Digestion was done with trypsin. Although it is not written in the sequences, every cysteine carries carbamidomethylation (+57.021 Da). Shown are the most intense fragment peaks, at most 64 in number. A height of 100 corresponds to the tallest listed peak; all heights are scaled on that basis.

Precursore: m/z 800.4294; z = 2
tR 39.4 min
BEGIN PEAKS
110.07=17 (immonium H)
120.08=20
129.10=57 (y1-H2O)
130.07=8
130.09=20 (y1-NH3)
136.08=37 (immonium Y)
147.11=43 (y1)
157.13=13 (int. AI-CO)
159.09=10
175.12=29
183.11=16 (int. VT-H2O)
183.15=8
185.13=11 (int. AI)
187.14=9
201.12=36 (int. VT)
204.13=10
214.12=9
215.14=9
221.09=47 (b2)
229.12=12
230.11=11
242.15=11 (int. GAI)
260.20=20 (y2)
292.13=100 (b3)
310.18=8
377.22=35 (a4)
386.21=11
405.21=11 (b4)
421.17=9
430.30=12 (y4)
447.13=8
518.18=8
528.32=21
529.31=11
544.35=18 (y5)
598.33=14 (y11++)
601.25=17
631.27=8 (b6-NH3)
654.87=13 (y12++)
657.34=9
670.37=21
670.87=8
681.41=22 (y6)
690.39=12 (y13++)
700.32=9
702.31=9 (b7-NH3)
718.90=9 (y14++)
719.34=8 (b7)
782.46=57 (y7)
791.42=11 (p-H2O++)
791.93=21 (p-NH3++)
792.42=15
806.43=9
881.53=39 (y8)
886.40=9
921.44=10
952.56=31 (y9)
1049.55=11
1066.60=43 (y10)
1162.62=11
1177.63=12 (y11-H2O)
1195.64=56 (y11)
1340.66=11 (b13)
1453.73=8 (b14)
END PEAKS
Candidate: YGAIENAVTHNGLLK
Confidence: 0.99
Mods: none; Calculated mass: 1598.8417 Da; Cleavages seen: 13 of 14; Order not shown by the fragments: G12-L13